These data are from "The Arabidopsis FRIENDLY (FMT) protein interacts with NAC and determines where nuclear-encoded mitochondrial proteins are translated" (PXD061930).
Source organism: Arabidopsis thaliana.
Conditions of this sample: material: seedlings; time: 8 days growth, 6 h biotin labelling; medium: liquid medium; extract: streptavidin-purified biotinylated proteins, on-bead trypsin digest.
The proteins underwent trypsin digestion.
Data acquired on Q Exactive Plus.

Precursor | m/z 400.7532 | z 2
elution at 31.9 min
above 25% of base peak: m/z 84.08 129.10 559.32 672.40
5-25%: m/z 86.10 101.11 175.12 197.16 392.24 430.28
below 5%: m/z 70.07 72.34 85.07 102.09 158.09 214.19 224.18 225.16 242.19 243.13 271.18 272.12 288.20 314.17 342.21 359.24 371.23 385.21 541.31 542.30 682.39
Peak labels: {"y1 +R": 175.12, "y2 +I": 288.20, "y3 +A": 359.24, "y4 +A": 430.28, "y5 +E": 559.32, "y6 +I": 672.40, "b2 +KI": 242.19, "b3 +E": 371.23, "y1-NH3": 158.09, "y2-NH3": 271.18, "y3-NH3": 342.21, "y5-H2O": 541.31, "b2-H2O": 224.18, "b2-NH3": 225.16, "a1": 101.11, "a2": 214.19, "precursor-NH3++": 392.24, "int. IE": 243.13, "int. EAA": 272.12, "int. IEA": 314.17, "int. IEAA": 385.21, "imm(K-NH3)": 84.08, "imm(L/I)": 86.10}
Plausible peptides:
#1 KIEAAIR - 99%
PTMs: none
Molecular formula: C35H65N11O10
Mass error: +0.3 ppm
Share of listed intensity explained: 73%